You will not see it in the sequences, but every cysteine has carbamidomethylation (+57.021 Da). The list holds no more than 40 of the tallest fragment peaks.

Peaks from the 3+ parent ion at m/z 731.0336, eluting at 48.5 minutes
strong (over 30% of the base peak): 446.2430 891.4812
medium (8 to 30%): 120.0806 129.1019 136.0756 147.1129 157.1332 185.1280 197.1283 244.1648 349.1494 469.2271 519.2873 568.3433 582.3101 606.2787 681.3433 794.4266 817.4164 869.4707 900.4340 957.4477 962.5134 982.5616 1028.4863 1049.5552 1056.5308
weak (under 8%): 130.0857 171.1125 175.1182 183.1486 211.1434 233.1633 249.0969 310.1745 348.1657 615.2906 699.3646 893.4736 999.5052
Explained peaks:
147.1129: y1
310.1745: y2
681.3433: y5
794.4266: y6
891.4812: y7
446.2430: y7 2+
962.5134: y8
1049.5552: y9
185.1280: b2
900.4340: b8
957.4477: b9
1028.4863: b10
615.2906: b12 2+
129.1019: y1-H2O
130.0857: y1-NH3
606.2787: b12-H2O 2+
157.1332: a2
183.1486: internal-PL-CO
211.1434: internal-PL
469.2271: internal-PLEE
582.3101: internal-PLEEI
136.0756: imm(Y)
Candidate peptides:
#1 LAEDKDEVGANSAPLEEIYK	almost certain
Mods: none; Elemental formula: C95H151N23O36; Theoretical neutral mass: 2190.0692 Da; Explained intensity: 68%; Cleavages seen: 11 of 19; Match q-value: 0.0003; Observed mass: 2190.079 Da; Order not shown by the fragments: L1-A2, E3-V8, E16-I18

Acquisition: Peptides were produced with trypsin as the protease. Dissociation method: HCD.